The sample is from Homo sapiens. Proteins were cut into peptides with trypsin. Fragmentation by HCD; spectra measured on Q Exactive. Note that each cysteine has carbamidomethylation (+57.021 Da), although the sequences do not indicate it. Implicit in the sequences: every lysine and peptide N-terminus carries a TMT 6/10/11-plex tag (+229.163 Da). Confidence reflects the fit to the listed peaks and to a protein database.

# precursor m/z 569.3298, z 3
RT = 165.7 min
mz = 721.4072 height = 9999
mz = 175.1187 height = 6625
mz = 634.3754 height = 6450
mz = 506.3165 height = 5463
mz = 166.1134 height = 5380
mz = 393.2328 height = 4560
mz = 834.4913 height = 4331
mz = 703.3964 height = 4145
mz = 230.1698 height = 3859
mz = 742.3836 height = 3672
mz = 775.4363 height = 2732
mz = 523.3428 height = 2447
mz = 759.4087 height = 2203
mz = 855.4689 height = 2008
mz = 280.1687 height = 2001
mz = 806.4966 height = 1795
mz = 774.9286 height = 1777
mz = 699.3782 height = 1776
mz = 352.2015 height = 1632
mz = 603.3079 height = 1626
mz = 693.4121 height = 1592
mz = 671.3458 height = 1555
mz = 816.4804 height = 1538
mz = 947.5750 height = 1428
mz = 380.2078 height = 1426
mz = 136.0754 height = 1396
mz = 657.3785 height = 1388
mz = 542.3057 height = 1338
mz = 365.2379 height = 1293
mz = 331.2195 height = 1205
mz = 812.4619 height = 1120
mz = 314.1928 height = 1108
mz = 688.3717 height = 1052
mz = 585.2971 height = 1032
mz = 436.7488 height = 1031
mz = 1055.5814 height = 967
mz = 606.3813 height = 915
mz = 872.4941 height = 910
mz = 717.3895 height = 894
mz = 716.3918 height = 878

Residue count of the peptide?
A total of 12 residues.

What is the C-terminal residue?
The residue is arginine (R).

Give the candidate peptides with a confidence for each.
{"YLQSLLAEVERR": "99%"}

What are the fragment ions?
- Y immonium, 136.0754
- y2++, 166.1134
- y1, 175.1187
- tag ion, 230.1698
- y4++, 280.1687
- y2-NH3, 314.1928
- y2, 331.2195
- a1, 365.2379
- y6++, 380.2078
- b1, 393.2328
- y7++, 436.7488
- b2, 506.3165
- y4-NH3, 542.3057
- a3, 606.3813
- b3, 634.3754
- y11++, 657.3785
- y5-NH3, 671.3458
- y5, 688.3717
- a4, 693.4121
- b4-H2O, 703.3964
- b4, 721.4072
- y6-NH3, 742.3836
- y6, 759.4087
- a5, 806.4966
- b5-H2O, 816.4804
- b5, 834.4913
- y7-NH3, 855.4689
- y7, 872.4941
- b6, 947.5750
- y9-NH3, 1055.5814

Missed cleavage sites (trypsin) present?
1, on the C-terminal side of R11.

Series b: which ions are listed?
b1, b2, b3, b4, b5 and b6.

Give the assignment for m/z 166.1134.
m/z: 166.1134 | Ion: y2++ | Description: the last 2 residues (RR), charge 2+